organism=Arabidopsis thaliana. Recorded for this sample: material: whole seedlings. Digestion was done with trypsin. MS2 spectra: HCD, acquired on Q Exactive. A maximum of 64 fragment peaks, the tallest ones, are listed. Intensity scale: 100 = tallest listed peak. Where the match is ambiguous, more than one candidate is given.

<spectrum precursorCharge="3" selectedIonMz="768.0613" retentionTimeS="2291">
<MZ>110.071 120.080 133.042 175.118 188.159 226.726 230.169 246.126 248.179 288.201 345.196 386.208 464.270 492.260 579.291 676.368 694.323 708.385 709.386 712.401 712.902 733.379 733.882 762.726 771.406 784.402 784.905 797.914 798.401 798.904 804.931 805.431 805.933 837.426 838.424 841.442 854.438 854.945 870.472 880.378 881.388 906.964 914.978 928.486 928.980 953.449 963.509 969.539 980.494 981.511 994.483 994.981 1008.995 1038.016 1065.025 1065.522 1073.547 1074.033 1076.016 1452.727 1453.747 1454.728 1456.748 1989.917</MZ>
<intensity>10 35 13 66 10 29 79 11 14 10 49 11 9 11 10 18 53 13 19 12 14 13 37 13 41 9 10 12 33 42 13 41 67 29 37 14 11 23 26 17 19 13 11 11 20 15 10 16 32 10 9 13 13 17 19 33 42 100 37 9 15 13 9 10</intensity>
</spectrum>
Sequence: [TMT6plex]-DFSDGELK[TMT6plex]DELFC[Carbamidomethyl]IR (very high)
Mods: a TMT 6/10/11-plex tag on the N-terminus, a TMT 6/10/11-plex tag on K8 and carbamidomethylation on C13; Molecular formula: C96[13C]8H162N22[15N]2O32S; Calculated monoisotopic mass: 2301.1717 Da; Intensity explained: 30%; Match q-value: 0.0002; Observed mass: 2301.162 Da
Assignments:
  175.118 y1
  288.201 y2
  708.385 y5
  837.426 y6
  804.931 y11^2
  345.196 b1
  492.260 b2
  579.291 b3
  694.323 b4
  880.378 b6
  733.379 b9^2
  797.914 b10^2
  854.438 b11^2
  464.270 a2
  120.080 immonium F
  133.042 immonium C(cam)
  230.169 tag ion